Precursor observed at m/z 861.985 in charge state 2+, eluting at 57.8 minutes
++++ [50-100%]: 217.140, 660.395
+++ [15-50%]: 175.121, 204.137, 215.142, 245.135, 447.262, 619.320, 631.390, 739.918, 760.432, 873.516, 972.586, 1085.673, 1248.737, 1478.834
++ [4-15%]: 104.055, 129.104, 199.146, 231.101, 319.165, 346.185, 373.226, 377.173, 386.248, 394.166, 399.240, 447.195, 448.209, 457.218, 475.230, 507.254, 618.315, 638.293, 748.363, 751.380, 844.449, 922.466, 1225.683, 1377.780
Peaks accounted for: 204.137 [y2], 319.165 [y3], 447.262 [y4], 631.390 [y6], 760.432 [y7], 873.516 [y8], 972.586 [y9], 1085.673 [y10], 1248.737 [y11], 1377.780 [y12], 1478.834 [y13], 739.918 [y13++], 245.135 [b2], 346.185 [b3], 475.230 [b4], 638.293 [b5], 751.380 [b6], 129.104 [y1-H2O], 457.218 [b4-H2O], 217.140 [a2], 215.142 [internal-IT], 231.101 [internal-TE], 394.166 [internal-TEY], 507.254 [internal-ITEY], 104.055 [immonium M]
Candidate peptides:
1) MITEYLVLEAIKDGK: 99%
Modifications: none
Formula: C78H131N17O24S
Monoisotopic mass: 1721.9274 Da
Matched intensity: 65%
Backbone bonds with an ion: 11 of 14
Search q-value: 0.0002
From protein: serine-type D-Ala-D-Ala carboxypeptidase (CKN69_02330, A0A2R8A463)
Position in protein: 72-86
Taxon: Carnobacterium divergens
Precursor neutral mass: 1721.955 Da
Order not shown by the fragments: M1-I2, A10-I11, G14-K15

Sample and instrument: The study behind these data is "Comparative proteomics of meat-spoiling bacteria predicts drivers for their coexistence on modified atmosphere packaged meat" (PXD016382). Conditions of this sample: material: bacterial cells; medium: meat simulation medium; time: exponential growth phase. Digestion: trypsin. Acquisition: HCD on Q Exactive HF-X.